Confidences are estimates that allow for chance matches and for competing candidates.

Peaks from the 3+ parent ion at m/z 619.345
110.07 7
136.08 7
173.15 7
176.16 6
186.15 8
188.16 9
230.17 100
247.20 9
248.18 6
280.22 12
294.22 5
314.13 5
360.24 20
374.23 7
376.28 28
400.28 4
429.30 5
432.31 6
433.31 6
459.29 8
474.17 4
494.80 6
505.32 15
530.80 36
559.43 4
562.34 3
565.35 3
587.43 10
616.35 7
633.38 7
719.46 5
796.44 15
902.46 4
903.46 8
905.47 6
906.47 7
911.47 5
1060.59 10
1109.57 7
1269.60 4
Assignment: [TMT6plex]-K[TMT6plex]C[Carbamidomethyl]PTDYQEK[TMT6plex]
How sure: 99%
Molecular formula: C73[13C]12H137N16[15N]3O24S; Calculated monoisotopic mass: 1855.0118 Da; Explained intensity: 65%; Protein: G-protein coupled receptor-associated protein LMBRD2 (Lmbrd2, Q8C561); Position in protein: 274-282; Taxon: Mus musculus
Peak assignments: y1 = 376.28; y2 = 505.32; y3 = 633.38; y4 = 796.44; y5 = 911.47; y7 = 1109.57; y8 = 1269.60; b1 = 587.43; b1++ = 294.22; b2++ = 374.23; b5 = 1060.59; b5++ = 530.80; y3-NH3 = 616.35; a1 = 559.43; a2 = 719.46; int. PTD = 314.13; int. C[Carbamidomethyl]PTD = 474.17; Y immonium = 136.08; whole tag = 230.17

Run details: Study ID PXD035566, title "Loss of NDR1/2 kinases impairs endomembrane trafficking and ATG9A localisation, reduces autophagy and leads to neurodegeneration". The material is from Mus musculus. Experimental condition: strain: C57BL/6J background; material: hippocampus; time: postnatal day 20; extract: total proteome (phospho-enrichment flow-through), high-pH reversed-phase fraction; tmt mix: 5 control and 5 Ndr1/2 double knockout hippocampi; fraction: high-pH fraction 4. The peptides come from proteins digested with trypsin. Note that the data were acquired on Orbitrap Eclipse with HCD fragmentation.